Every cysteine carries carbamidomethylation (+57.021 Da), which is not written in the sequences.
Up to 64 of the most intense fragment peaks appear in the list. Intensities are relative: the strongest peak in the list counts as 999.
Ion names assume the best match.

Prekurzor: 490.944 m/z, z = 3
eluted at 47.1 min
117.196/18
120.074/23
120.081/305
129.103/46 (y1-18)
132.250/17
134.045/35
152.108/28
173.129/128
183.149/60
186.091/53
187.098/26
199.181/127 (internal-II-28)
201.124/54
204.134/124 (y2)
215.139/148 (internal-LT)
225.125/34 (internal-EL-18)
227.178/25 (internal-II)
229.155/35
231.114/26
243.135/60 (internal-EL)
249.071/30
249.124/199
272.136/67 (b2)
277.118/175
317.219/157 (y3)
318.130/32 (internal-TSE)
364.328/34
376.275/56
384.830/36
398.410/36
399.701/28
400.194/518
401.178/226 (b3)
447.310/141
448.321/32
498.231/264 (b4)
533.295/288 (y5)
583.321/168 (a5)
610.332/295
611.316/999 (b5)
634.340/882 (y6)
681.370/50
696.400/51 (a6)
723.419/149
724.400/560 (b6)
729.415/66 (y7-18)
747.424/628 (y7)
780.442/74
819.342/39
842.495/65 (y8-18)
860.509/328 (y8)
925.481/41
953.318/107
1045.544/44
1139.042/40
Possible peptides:
#1 RDQ[Deamidated]PIILTSELGK (0.99)
PTMs: deamidation on Q3
Molecular formula: C64H111N17O22
From protein: Interleukin-36 gamma (IL36G, Q9NZH8)
Location: 145-157
Taxon: Homo sapiens
Residues whose order the peaks leave open: R1-D2, S9-E10, G12-K13

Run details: Species of origin: Homo sapiens. The digest was prepared with trypsin. Fragmentation technique: HCD.